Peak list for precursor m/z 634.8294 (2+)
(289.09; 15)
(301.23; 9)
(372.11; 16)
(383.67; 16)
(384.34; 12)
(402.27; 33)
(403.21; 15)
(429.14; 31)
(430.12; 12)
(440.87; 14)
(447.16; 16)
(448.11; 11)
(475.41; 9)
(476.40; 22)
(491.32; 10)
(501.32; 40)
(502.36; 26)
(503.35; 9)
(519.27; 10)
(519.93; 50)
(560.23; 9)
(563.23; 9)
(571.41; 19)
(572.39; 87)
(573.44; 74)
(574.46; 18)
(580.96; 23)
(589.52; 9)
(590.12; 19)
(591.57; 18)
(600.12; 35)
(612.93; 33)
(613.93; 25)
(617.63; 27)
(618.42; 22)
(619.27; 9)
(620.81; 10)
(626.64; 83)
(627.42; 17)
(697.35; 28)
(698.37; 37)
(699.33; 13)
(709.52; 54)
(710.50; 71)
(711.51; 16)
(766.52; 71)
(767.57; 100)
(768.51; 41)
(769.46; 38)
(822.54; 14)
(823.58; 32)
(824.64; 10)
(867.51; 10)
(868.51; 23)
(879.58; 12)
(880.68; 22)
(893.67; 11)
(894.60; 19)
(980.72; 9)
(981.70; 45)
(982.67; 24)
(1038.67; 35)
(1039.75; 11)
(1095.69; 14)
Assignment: (+57.02)-AC(+57.02)SAIHAVNLR
Confidence: 75%
Not ruled out: AC(+57.02)SAIH(+57.02)AVNLR [5%]
The site of the modification is ambiguous.
Fragment matches for the first candidate:
(289.09; 15) [b2]
(301.23; 9) [none]
(372.11; 16) [none]
(383.67; 16) [none]
(384.34; 12) [y3-H2O]
(402.27; 33) [y3]
(403.21; 15) [none]
(429.14; 31) [b4-H2O]
(430.12; 12) [b4-H2O+i]
(440.87; 14) [none]
(447.16; 16) [b4]
(448.11; 11) [none]
(475.41; 9) [none]
(476.40; 22) [none]
(491.32; 10) [none]
(501.32; 40) [y4]
(502.36; 26) [none]
(503.35; 9) [none]
(519.27; 10) [none]
(519.93; 50) [none]
(560.23; 9) [b5]
(563.23; 9) [none]
(571.41; 19) [none]
(572.39; 87) [y5]
(573.44; 74) [none]
(574.46; 18) [none]
(580.96; 23) [none]
(589.52; 9) [none]
(590.12; 19) [none]
(591.57; 18) [none]
(600.12; 35) [none]
(612.93; 33) [none]
(613.93; 25) [none]
(617.63; 27) [none]
(618.42; 22) [none]
(619.27; 9) [none]
(620.81; 10) [none]
(626.64; 83) [none]
(627.42; 17) [none]
(697.35; 28) [b6]
(698.37; 37) [none]
(699.33; 13) [none]
(709.52; 54) [y6]
(710.50; 71) [none]
(711.51; 16) [none]
(766.52; 71) [none]
(767.57; 100) [none]
(768.51; 41) [none]
(769.46; 38) [none]
(822.54; 14) [y7]
(823.58; 32) [none]
(824.64; 10) [none]
(867.51; 10) [b8]
(868.51; 23) [none]
(879.58; 12) [none]
(880.68; 22) [none]
(893.67; 11) [y8]
(894.60; 19) [none]
(980.72; 9) [y9]
(981.70; 45) [none]
(982.67; 24) [none]
(1038.67; 35) [none]
(1039.75; 11) [none]
(1095.69; 14) [none]

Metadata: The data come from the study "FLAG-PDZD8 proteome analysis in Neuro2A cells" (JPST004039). organism=Mus musculus. Sample details: strain: Neuro2A; material: cells; extract: anti-FLAG immunoprecipitate. Protein digestion was performed with trypsin. The instrument was LTQ Orbitrap. Expect fragment mass errors of up to 0.5 m/z.